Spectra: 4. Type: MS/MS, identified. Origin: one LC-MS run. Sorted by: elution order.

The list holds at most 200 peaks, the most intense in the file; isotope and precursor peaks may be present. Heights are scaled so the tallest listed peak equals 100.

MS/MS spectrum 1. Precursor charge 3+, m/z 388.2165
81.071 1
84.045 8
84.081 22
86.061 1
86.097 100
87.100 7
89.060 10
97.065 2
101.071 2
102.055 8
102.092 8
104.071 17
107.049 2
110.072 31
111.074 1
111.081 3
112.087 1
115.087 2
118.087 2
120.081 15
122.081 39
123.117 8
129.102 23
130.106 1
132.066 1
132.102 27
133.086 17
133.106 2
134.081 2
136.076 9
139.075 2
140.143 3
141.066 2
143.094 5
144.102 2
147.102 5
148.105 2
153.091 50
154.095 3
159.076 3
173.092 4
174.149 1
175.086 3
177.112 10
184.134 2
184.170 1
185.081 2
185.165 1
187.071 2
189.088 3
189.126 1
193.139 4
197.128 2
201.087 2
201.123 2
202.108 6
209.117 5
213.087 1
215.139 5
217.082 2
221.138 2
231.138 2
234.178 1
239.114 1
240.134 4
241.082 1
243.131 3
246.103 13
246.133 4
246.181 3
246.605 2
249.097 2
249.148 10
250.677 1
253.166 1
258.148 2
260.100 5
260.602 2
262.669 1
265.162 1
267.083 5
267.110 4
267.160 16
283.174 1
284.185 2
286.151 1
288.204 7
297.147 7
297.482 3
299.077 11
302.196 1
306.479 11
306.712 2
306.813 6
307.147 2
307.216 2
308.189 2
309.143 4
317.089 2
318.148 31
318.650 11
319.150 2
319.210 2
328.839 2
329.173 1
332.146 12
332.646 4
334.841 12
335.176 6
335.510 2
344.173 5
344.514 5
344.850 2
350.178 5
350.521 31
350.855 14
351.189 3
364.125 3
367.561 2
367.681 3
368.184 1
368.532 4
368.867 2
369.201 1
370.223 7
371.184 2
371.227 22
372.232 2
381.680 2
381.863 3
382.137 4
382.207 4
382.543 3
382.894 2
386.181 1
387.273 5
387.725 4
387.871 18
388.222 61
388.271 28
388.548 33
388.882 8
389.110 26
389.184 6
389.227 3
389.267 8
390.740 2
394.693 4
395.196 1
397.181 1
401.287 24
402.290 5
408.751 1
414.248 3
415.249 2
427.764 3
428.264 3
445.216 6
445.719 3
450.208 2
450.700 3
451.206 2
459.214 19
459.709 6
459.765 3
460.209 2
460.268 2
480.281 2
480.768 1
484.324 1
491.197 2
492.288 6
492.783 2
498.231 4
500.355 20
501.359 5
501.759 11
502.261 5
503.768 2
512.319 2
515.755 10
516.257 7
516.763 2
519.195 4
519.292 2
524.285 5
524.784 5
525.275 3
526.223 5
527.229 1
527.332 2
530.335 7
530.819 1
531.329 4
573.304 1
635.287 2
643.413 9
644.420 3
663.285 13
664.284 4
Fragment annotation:
m/z 84.05: a1
m/z 86.10: Imm-L/I
m/z 87.10: Imm-L/I M+1
m/z 101.07: Imm-Q
m/z 102.06: Imm-E
m/z 110.07: Imm-H
m/z 111.07: Imm-H M+1
m/z 112.09: Imm-R-NH3
m/z 132.10: y1
m/z 133.11: y1 M+1
m/z 213.09: a2
m/z 241.08: b2
m/z 288.20: y2
m/z 308.19: y7^3
m/z 319.21: y5^2
m/z 332.15: b5^2
m/z 332.65: b5^2 M+1
m/z 381.68: b6^2
m/z 397.18: b3
m/z 401.29: y3
m/z 402.29: y3 M+1
m/z 498.23: a4
m/z 500.36: y4
m/z 501.36: y4 M+1
m/z 526.22: b4
m/z 527.23: b4 M+1
m/z 635.29: a5
m/z 663.29: b5
m/z 664.28: b5 M+1
Putative peptide: (-17.03)-QEREHVLRL, 0.99

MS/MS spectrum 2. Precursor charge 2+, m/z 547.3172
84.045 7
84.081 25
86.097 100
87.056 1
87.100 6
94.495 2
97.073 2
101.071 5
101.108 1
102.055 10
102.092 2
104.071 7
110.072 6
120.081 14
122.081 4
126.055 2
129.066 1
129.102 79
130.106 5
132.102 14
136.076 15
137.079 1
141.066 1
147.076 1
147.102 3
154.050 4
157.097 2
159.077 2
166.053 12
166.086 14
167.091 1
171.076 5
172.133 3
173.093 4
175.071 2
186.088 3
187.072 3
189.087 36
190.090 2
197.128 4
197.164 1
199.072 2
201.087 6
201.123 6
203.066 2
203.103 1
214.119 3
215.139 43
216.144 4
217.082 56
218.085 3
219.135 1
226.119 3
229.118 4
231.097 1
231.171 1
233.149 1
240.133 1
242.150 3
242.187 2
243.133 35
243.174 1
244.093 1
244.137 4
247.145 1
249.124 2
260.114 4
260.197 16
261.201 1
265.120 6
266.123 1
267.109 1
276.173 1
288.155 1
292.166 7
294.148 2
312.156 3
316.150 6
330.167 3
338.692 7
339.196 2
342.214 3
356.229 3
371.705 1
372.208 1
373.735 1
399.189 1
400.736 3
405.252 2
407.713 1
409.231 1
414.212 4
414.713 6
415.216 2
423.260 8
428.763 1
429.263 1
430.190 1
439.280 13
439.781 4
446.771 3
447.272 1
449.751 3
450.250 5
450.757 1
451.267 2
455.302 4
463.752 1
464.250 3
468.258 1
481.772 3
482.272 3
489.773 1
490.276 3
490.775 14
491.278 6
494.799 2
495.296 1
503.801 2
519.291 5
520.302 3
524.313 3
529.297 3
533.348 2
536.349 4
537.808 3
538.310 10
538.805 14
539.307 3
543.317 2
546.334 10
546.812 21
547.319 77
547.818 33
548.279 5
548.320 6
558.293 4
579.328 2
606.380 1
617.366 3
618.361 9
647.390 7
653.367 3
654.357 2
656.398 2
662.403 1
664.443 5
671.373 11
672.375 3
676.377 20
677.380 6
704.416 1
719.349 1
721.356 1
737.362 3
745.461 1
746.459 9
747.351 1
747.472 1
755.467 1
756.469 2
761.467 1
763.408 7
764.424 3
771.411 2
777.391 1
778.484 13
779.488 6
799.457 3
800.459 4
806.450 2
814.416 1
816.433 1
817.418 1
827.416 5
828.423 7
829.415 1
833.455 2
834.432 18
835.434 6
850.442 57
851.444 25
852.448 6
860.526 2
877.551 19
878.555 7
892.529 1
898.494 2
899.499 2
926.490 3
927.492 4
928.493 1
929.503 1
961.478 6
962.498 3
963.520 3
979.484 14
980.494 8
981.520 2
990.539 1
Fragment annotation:
m/z 84.05: Imm-E-H2O
m/z 84.08: Imm-K-NH3
m/z 86.10: Imm-L/I
m/z 87.06: Imm-N
m/z 87.10: Imm-L/I M+1
m/z 101.11: Imm-K
m/z 102.06: Imm-E
m/z 132.10: y1
m/z 136.08: Imm-Y
m/z 137.08: Imm-Y M+1
m/z 189.09: a2
m/z 190.09: a2 M+1
m/z 199.07: b2-H2O
m/z 217.08: b2
m/z 218.09: b2 M+1
m/z 242.19: y2-H2O
m/z 243.17: y2-NH3
m/z 260.20: y2
m/z 261.20: y2 M+1
m/z 288.16: a3
m/z 316.15: b3
m/z 342.21: internal VNK
m/z 356.23: internal NKL
m/z 405.25: y3-H2O
m/z 423.26: y3
m/z 430.19: b4
m/z 439.28: y7^2
m/z 439.78: y7^2 M+1
m/z 455.30: internal VNKL
m/z 481.77: b8^2
m/z 482.27: b8^2 M+1
m/z 494.80: y8-H2O^2
m/z 495.30: y8-H2O^2 M+1
m/z 503.80: y8^2
m/z 519.29: internal NKLY
m/z 533.35: internal KLYK
m/z 536.35: y4
m/z 538.31: p-H2O^2
m/z 538.81: p-NH3^2
m/z 539.31: p-NH3^2 M+1
m/z 547.32: p^2
m/z 547.82: p^2 M+1
m/z 548.32: p^2 M+2
m/z 558.29: b5
m/z 653.37: b6-H2O
m/z 664.44: y5
m/z 671.37: b6
m/z 672.38: b6 M+1
m/z 778.48: y6
m/z 779.49: y6 M+1
m/z 816.43: b7-H2O
m/z 817.42: b7-NH3
m/z 834.43: b7
m/z 835.43: b7 M+1
m/z 860.53: y7-NH3
m/z 877.55: y7
m/z 878.56: y7 M+1
Putative peptide: SEVNKLYKL, 0.99
Apparently also in the isolation window: IESSPQYRL, 2+, precursor 546.79. Ions: b2 243.13, b3 330.17, y3 451.27, y4 579.33, y5 676.38, y6 763.41, y7 850.44, b8 961.48, y8 979.48

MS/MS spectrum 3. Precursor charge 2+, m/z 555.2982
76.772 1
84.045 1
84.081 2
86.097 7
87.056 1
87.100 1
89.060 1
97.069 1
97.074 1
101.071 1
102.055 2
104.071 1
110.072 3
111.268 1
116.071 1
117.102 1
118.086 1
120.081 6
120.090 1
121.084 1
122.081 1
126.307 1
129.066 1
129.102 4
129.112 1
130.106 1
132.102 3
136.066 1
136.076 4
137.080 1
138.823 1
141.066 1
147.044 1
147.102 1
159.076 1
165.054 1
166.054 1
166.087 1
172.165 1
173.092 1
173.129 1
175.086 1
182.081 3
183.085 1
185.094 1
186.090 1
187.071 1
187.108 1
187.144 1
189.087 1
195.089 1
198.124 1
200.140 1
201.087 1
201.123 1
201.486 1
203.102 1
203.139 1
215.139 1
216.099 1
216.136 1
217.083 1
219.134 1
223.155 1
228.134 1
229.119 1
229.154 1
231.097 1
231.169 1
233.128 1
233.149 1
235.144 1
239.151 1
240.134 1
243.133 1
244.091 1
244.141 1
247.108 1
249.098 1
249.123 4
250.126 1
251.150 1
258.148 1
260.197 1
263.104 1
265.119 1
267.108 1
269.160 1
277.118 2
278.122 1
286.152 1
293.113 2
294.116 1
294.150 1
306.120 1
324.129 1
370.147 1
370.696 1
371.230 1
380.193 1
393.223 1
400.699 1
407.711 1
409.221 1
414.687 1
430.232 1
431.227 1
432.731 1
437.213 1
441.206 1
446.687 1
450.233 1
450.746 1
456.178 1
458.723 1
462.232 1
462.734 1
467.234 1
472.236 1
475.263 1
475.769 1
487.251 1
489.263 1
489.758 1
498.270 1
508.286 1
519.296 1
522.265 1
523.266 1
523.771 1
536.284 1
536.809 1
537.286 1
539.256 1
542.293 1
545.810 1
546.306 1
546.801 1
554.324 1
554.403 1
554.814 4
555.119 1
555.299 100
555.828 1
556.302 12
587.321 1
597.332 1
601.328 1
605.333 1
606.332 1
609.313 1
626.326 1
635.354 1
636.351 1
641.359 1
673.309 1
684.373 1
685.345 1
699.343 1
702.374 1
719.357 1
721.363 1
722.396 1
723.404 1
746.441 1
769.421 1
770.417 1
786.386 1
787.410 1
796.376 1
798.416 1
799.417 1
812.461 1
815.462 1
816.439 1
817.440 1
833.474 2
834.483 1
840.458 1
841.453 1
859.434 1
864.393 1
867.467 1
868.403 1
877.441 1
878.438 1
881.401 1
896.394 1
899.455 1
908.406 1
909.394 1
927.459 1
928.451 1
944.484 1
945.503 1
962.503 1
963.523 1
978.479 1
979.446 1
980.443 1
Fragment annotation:
m/z 84.05: Imm-E-H2O
m/z 84.08: Imm-K-NH3
m/z 86.10: Imm-L/I
m/z 87.10: Imm-L/I M+1
m/z 101.07: Imm-Q
m/z 102.06: Imm-E
m/z 120.08: Imm-F
m/z 121.08: Imm-F M+1
m/z 132.10: y1
m/z 215.14: y2-H2O
m/z 233.15: y2
m/z 249.12: a2
m/z 250.13: a2 M+1
m/z 277.12: b2
m/z 278.12: b2 M+1
m/z 430.23: y4-H2O
m/z 487.25: y5-H2O
m/z 555.30: p^2
m/z 587.32: b5-H2O
m/z 605.33: b5
m/z 606.33: b5 M+1
m/z 746.44: y7
m/z 815.46: y8-H2O
m/z 816.44: y8-NH3
m/z 817.44: y8-NH3 M+1
m/z 833.47: y8
m/z 834.48: y8 M+1
m/z 859.43: b8-H2O
m/z 877.44: b8
m/z 878.44: b8 M+1
Putative peptide: FESKLGSQTL, 0.98

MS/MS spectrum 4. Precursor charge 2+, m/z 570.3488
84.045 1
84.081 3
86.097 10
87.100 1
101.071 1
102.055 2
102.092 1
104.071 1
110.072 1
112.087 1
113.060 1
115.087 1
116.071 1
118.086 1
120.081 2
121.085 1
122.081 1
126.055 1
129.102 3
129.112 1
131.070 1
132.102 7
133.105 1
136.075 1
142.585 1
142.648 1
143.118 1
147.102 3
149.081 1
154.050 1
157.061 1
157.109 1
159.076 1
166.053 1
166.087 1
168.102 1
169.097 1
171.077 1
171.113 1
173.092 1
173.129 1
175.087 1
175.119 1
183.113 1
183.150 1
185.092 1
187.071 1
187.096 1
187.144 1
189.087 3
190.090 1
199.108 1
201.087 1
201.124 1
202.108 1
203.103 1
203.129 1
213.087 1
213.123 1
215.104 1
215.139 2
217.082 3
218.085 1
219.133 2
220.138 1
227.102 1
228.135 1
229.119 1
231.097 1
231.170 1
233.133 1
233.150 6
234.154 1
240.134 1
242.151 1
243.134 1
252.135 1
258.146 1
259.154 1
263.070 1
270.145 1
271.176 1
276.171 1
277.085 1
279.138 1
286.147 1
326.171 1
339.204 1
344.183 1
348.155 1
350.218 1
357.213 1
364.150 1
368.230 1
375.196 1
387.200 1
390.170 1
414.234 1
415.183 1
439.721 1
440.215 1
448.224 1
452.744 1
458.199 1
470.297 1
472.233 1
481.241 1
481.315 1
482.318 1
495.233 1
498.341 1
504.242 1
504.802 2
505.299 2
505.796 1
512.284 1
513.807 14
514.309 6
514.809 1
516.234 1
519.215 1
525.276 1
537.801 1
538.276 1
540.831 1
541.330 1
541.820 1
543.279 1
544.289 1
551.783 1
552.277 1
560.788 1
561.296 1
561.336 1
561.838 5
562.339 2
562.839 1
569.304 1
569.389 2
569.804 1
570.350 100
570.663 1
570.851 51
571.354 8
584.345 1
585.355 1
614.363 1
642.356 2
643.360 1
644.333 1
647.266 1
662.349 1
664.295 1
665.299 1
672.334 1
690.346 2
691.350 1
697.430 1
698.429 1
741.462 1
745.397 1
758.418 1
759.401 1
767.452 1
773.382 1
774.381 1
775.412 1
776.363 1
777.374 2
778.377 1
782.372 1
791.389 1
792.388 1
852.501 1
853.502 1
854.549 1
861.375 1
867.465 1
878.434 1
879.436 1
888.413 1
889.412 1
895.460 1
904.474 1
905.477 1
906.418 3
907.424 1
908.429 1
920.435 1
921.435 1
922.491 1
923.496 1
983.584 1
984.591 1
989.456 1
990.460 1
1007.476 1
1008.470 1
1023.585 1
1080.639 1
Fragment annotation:
m/z 84.05: Imm-E-H2O
m/z 86.10: Imm-L/I
m/z 87.10: Imm-L/I M+1
m/z 102.06: Imm-E
m/z 112.09: Imm-R-NH3
m/z 129.11: a1
m/z 132.10: y1
m/z 133.11: y1 M+1
m/z 240.13: internal LGS-H2O
m/z 258.15: internal LGS
m/z 271.18: y2-NH3
m/z 286.15: b2
m/z 357.21: internal LGSV
m/z 481.32: y4-NH3
m/z 482.32: y4-NH3 M+1
m/z 498.34: y4
m/z 504.80: b9^2
m/z 505.30: b9^2 M+1
m/z 525.28: b5-H2O
m/z 543.28: b5
m/z 561.34: p-H2O^2
m/z 561.84: p-NH3^2
m/z 562.34: p-NH3^2 M+1
m/z 562.84: p-NH3^2 M+2
m/z 570.35: p^2
m/z 570.85: p^2 M+1
m/z 571.35: p^2 M+2
m/z 614.36: a6
m/z 642.36: b6
m/z 643.36: b6 M+1
m/z 741.46: y7
m/z 852.50: b8
m/z 853.50: b8 M+1
m/z 854.55: y8
m/z 983.58: y9
m/z 984.59: y9 M+1
Putative peptide: RELGSVPLRL, 0.99

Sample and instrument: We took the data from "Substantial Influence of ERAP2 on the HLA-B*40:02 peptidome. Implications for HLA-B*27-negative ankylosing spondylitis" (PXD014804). Taxon: Homo sapiens. Experimental condition: strain: HMy2.C1R transfected with HLA-B*40:02; material: B lymphoblastoid cells; extract: HLA class I-bound peptides (W6/32 immunoaffinity, acid elution). Data were acquired on peptides that had not been treated with a protease. For these measurements the instrument was Q Exactive and fragmentation was done by HCD.